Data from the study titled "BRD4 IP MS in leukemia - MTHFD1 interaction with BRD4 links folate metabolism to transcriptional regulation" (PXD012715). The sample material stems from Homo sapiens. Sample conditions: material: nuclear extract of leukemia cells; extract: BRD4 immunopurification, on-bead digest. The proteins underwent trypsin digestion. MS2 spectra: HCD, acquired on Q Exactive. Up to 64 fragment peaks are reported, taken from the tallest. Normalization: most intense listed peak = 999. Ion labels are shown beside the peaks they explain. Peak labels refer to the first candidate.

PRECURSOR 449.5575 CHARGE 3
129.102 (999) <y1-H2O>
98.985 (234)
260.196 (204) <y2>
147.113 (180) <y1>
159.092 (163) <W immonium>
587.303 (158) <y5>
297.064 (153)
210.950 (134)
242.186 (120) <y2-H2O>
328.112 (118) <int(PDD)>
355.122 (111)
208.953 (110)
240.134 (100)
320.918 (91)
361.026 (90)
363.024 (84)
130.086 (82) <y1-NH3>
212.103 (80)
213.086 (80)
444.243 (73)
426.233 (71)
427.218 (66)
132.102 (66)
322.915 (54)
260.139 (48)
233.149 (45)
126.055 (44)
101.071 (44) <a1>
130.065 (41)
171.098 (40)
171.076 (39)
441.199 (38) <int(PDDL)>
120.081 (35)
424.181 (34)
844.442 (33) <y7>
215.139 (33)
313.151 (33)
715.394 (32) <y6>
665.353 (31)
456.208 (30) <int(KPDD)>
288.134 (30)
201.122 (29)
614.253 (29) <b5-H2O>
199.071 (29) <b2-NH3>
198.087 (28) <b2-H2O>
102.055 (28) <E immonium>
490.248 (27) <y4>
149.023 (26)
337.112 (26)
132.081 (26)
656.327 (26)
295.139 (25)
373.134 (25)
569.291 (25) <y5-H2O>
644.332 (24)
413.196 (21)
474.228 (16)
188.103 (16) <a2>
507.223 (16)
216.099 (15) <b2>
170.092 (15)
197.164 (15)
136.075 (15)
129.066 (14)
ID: QSTWEKPDDLK (prob. 99%)
Modified residues: none; Molecular formula: C59H91N15O21; Backbone bonds with an ion: 7 of 10; From protein: Pre-mRNA-processing factor 40 homolog A (PRPF40A, O75400); Taxon: Homo sapiens; Measured neutral mass: 1345.651 Da